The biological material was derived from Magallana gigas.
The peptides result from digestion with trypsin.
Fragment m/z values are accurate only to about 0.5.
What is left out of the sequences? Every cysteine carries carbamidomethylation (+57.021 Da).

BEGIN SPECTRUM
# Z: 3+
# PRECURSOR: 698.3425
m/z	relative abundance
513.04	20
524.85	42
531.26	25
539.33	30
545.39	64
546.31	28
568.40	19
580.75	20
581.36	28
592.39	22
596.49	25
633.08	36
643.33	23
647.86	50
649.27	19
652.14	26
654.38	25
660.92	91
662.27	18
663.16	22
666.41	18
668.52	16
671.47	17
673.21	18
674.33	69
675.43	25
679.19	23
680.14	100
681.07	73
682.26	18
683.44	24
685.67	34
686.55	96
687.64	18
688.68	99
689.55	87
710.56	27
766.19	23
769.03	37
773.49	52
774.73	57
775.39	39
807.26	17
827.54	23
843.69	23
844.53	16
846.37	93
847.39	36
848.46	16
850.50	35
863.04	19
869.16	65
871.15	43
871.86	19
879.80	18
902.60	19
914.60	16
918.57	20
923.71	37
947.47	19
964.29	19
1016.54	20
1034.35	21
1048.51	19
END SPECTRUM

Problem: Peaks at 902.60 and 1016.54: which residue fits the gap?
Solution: The difference is 113.94, which corresponds to asparagine (N), residue mass 114.04.

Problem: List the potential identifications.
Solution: {"RNQGSEYELNEVEPLSTK": "99%"}

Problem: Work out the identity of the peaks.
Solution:
ion	m/z
y5	545.39
y6	674.33
y7	773.49
y8	902.60
y9	1016.54
b9^2	539.33
b10^2	596.49
b11^2	660.92
b12^2	710.56
b13^2	774.73
b16^2	923.71
b6-H2O	654.38
b8-NH3	947.47
y5 iso1	546.31
y6 iso1	675.43

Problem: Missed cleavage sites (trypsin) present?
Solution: 1 in total, after R1.

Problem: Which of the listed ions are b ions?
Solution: b9, b10, b11, b12, b13 and b16.